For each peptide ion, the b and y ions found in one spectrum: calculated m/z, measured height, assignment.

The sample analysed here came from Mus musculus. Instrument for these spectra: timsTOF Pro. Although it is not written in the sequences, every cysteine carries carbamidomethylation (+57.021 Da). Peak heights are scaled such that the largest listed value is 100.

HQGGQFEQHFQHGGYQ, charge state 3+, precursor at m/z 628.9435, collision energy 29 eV
310.140 32 y2
424.183 46 y4
487.217 100 y8²⁺
508.226 37 b5
525.231 44 b9²⁺
551.247 60 y9²⁺
561.242 50 y5
598.765 92 b10²⁺
655.295 62 b6
662.794 99 b11²⁺
689.300 50 y6
689.302 39 y11²⁺
731.324 29 b12²⁺
759.835 68 b13²⁺
784.337 61 b7
788.345 58 b14²⁺
810.353 87 y14²⁺
836.369 43 y7
869.877 63 b15²⁺
874.382 76 y15²⁺
912.396 16 b8
973.427 37 y8
1101.486 70 y9

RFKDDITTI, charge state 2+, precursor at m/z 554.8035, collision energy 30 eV
304.177 6 b2
334.197 17 y3
432.272 10 b3
447.281 6 y4
547.299 23 b4
562.308 5 y5
662.326 65 b5
677.335 3 y6
775.410 67 b6
805.430 5 y7
876.457 100 b7
952.499 6 y8
977.505 26 b8

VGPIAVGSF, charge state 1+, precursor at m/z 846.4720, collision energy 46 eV
367.234 52 b4
409.208 86 y4
438.271 100 b5
480.245 61 y5
537.340 63 b6
594.361 52 b7
681.393 49 b8
690.382 69 y7
747.404 25 y8

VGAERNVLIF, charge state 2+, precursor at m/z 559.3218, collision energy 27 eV
392.254 57 y3
627.321 41 b6
726.389 19 b7
839.473 100 b8
952.557 11 b9
961.547 39 y8
1018.568 10 y9

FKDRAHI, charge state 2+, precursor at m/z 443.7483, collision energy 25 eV
340.198 64 y3
391.198 35 b3
496.299 31 y4
547.299 29 b4
611.326 100 y5
618.336 27 b5
739.421 60 y6
755.395 43 b6

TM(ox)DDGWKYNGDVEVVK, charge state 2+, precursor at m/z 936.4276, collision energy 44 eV
345.250 20 y3
364.117 35 b3
474.292 100 y4
536.166 40 b5
573.361 39 y5
722.245 41 b6
745.409 18 y7
850.340 22 b7
859.452 55 y8
1022.515 22 y9

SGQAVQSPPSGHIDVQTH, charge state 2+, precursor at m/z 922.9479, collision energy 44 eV
344.156 38 b4
443.225 100 b5
484.251 62 y4
571.283 60 b6
599.278 71 y5
658.315 73 b7
712.362 62 y6
755.368 40 b8
849.421 45 y7
906.443 24 y8
1090.528 40 y10

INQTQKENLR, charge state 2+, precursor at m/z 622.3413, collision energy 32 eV
402.246 69 y3
457.241 38 b4
531.289 41 y4
585.299 66 b5
659.383 56 y5
713.394 24 b6
787.442 94 y6
842.437 19 b7
888.490 100 y7
956.480 42 b8
1016.548 96 y8

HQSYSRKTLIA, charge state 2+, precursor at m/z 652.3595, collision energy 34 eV
516.220 77 b4
603.252 95 b5
759.353 66 b6
887.448 62 b7
951.562 100 y8
988.496 12 b8
1038.594 77 y9
1101.580 47 b9

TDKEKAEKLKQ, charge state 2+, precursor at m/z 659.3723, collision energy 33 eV
345.177 37 b3
388.255 86 y3
474.219 74 b4
516.350 58 y4
602.314 64 b5
645.393 84 y5
673.352 58 b6
716.430 83 y6
802.394 59 b7
844.525 74 y7
930.489 100 b8
973.568 93 y8
1043.573 57 b9

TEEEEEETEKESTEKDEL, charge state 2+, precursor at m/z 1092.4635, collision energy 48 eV
360.140 91 b3
489.183 38 b4
504.266 69 y4
747.268 100 b6
821.389 26 y7

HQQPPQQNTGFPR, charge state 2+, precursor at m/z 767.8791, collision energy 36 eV
394.183 100 b3
419.240 47 y3
476.262 48 y4
491.236 42 b4
691.352 72 y6
819.411 18 y7
958.449 35 b8
1044.522 36 y9
1059.497 21 b9

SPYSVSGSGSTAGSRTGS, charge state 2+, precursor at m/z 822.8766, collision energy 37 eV
348.155 53 b3
420.220 62 y4
435.187 67 b4
534.256 39 b5
564.274 39 y6
621.288 100 b6
635.311 60 y7
678.309 10 b7
736.358 47 y8
765.341 45 b8
822.363 100 b9
823.390 91 y9
880.412 24 y10
1024.465 28 y12